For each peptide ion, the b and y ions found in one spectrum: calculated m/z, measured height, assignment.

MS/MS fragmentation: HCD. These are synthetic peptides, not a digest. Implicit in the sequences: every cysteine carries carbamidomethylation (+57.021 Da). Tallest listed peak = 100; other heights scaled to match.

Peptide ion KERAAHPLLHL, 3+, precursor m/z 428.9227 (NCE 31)
132.102	46	y1
269.161	89	y2
296.694	58	y5++
347.193	100	b6++
365.224	9	y6++
382.245	29	y3
395.720	41	b7++
414.246	7	b3
452.262	63	b8++
508.804	40	b9++
556.320	23	b5
577.333	12	b10++
592.382	49	y5
693.379	84	b6
903.516	11	b8
1016.600	14	b9

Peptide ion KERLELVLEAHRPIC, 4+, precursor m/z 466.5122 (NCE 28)
179.048	100	y1
207.627	1	b3++
264.169	1	b4++
292.133	4	y2
328.690	5	b5++
341.676	48	y5++
365.531	1	y9+++
377.195	87	y6++
385.232	12	b6++
389.185	19	y3
403.225	1	y10+++
414.246	1	b3
434.766	27	b7++
440.254	4	b11+++
441.716	7	y7++
491.308	20	b8++
492.288	18	b12+++
498.258	24	y8++
524.639	9	b13+++
535.968	11	y13+++
545.286	42	y4
547.792	21	y9++
555.830	18	b9++
562.333	22	b14+++
578.982	75	y14+++
591.348	5	b10++
604.334	8	y10++
656.373	3	b5
668.856	1	y11++
682.345	23	y5
725.398	1	y12++
737.928	1	b12++
753.382	13	y6
769.457	5	b6
868.525	5	b7
882.425	6	y7
981.609	2	b8
995.509	3	y8
1110.652	1	b9

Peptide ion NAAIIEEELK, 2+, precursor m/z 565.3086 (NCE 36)
147.113	16	y1
186.087	100	b2
257.124	71	b3
260.197	28	y2
370.208	8	b4
389.239	12	y3
518.282	25	y4
647.325	44	y5
760.409	72	y6
873.493	45	y7
944.530	41	y8
1015.567	3	y9

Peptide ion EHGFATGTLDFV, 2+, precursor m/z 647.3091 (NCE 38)
118.086	26	y1
265.155	100	y2
267.109	82	b2
322.145	2	b6++
324.130	67	b3
380.182	2	y3
401.180	6	b8++
471.199	48	b4
515.235	4	b10++
542.236	68	b5
643.283	37	b6
700.305	33	b7
801.353	49	b8
914.437	8	b9
1029.464	52	b10
1176.532	2	b11

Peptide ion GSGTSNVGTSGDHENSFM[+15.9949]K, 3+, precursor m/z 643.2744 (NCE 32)
145.061	15	b2
147.113	10	y1
202.082	19	b3
294.148	11	y2
303.130	11	b4
390.162	1	b5
441.217	5	y3
454.700	8	y7++
504.205	1	b6
512.214	2	y8++
528.249	6	y4
540.724	7	y9++
584.240	15	y10++
603.273	4	b7
634.764	13	y11++
642.292	8	y5
663.275	100	y12++
712.809	33	y13++
744.303	1	b16++
769.831	18	y14++
771.334	7	y6
813.347	26	y15++
863.870	5	y16++
892.381	7	y17++
908.393	8	y7
1023.420	2	y8
1080.442	7	y9
1167.474	9	y10
1268.521	3	y11
1325.543	13	y12
1424.611	1	y13

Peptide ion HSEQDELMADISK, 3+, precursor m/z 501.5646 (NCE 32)
147.113	27	y1
225.098	22	b2
234.145	40	y2
241.603	3	b4++
299.117	3	b5++
332.670	7	y6++
347.229	22	y3
354.141	9	b3
462.256	21	y4
482.199	27	b4
533.293	76	y5
597.226	60	b5
664.333	99	y6
726.269	100	b6
777.417	39	y7
839.353	27	b7
906.460	8	y8

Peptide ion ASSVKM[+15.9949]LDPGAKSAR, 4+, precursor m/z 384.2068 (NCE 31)
159.076	4	b2
175.119	4	y1
229.470	1	y7+++
231.145	1	y4++
237.140	1	b5++
246.156	1	y2
266.664	1	y5++
295.174	4	y6++
333.188	6	y3
343.701	100	y7++
397.217	1	y11+++
401.213	1	b12+++
401.214	1	y8++
430.240	1	y12+++
457.756	1	y9++
459.250	1	y13+++
461.283	4	y4
473.272	1	b5
488.261	1	y14+++
531.274	2	y10++
532.320	4	y5
589.342	12	y6
595.322	2	y11++
620.307	1	b6
644.856	1	y12++
686.394	6	y7
801.421	1	y8
914.505	1	y9

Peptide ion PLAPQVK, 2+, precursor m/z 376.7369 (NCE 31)
147.113	26	y1
211.144	44	b2
236.150	4	y4++
246.181	16	y2
282.181	20	b3
374.240	7	y3
471.293	94	y4
507.293	10	b5
542.330	100	y5
655.414	58	y6

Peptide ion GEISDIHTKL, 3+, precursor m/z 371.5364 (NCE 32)
132.102	71	y1
187.071	68	b2
249.655	24	y4++
260.197	29	y2
300.155	9	b3
306.197	34	y5++
361.245	37	y3
363.711	11	y6++
407.227	43	y7++
498.303	100	y4
611.388	44	y5
726.414	21	y6
813.446	63	y7

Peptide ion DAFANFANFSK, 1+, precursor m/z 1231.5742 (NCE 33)
147.113	14	y1
234.145	26	y2
334.140	79	b3
381.213	44	y3
405.177	50	b4
495.256	100	y4
519.220	46	b5
566.293	87	y5
666.288	74	b6
713.362	50	y6
737.325	30	b7
827.405	42	y7
898.442	27	y8
998.437	22	b9
1045.510	13	y9
1116.547	19	y10

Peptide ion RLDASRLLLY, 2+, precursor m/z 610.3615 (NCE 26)
182.081	18	y1
270.192	9	b2
295.165	18	y2
350.198	13	b6++
385.219	93	b3
463.283	19	b8++
519.825	51	b9++
835.504	100	y7
1063.615	17	y9

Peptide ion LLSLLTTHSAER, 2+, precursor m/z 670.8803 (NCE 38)
175.119	48	y1
227.175	90	b2
304.162	5	y2
314.207	82	b3
350.672	8	y6++
375.199	12	y3
401.196	12	y7++
427.292	8	b4
457.738	15	y8++
462.231	36	y4
514.280	6	y9++
540.376	1	b5
557.796	9	y10++
599.290	40	y5
614.338	3	y11++
700.337	46	y6
801.385	100	y7
914.469	67	y8
1027.553	18	y9
1114.585	65	y10
1227.669	4	y11

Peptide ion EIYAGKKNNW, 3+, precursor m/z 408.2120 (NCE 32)
205.097	41	y1
373.701	49	y6++
409.219	100	y7++
490.751	41	y8++
561.278	29	y4
689.373	21	y5
746.394	57	y6
817.432	30	y7